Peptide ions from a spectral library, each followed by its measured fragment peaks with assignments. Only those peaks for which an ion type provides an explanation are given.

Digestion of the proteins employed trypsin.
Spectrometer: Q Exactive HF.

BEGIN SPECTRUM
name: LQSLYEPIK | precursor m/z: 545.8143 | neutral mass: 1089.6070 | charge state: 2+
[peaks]
84.045, 570 imm(E-H2O)
84.081, 717 imm(K-NH3)
86.097, 9999 imm(L/I)
101.072, 385 imm(Q)
102.056, 344 imm(E)
129.103, 783 y1-H2O
130.087, 550 y1-NH3
136.076, 1398 imm(Y)
147.113, 1673 y1
173.129, 333 internal SL-CO
183.149, 764 internal PI-CO
201.124, 343 internal SL
211.144, 667 internal PI
214.156, 165 a2
225.124, 986 b2-NH3
242.150, 1542 b2
260.198, 426 y2
293.113, 384 internal YE
311.174, 260 b3-H2O
329.183, 248 b3
357.250, 3105 y3
364.187, 310 internal SLY
390.167, 172 internal YEP
468.283, 555 y4-H2O
480.266, 339 y8-H2O++
486.291, 301 y4
649.356, 562 y5
762.445, 239 y6
849.473, 1776 y7
960.508, 396 y8-NH3
END SPECTRUM
Chance of being right: 99%

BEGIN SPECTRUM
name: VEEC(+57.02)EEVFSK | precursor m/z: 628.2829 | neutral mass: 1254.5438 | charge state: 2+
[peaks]
102.056, 2973 imm(E)
120.081, 1001 imm(F)
129.103, 1943 y1-H2O
130.087, 931 y1-NH3
133.043, 1017 imm(C(cam))
147.113, 1944 y1
201.124, 9999 a2
216.135, 622 y2-H2O
229.119, 6625 b2
234.145, 3222 y2
259.093, 1578 internal EE
272.071, 1354 internal EC(+57.02)-H2O
290.082, 1326 internal EC(+57.02)
358.160, 1065 b3
381.214, 4436 y3
401.113, 1505 internal EEC(+57.02)-H2O
419.124, 1709 internal EEC(+57.02)
449.704, 695 y7++
480.283, 1781 y4
518.192, 814 b4
548.169, 901 internal EEC(+57.02)E
609.326, 1226 y5
647.235, 569 b5
738.370, 1549 y6
898.400, 2279 y7
1009.430, 748 y8-H2O
1027.443, 2859 y8
1138.473, 634 y9-H2O
1156.486, 1463 y9
END SPECTRUM
Chance of being right: 99%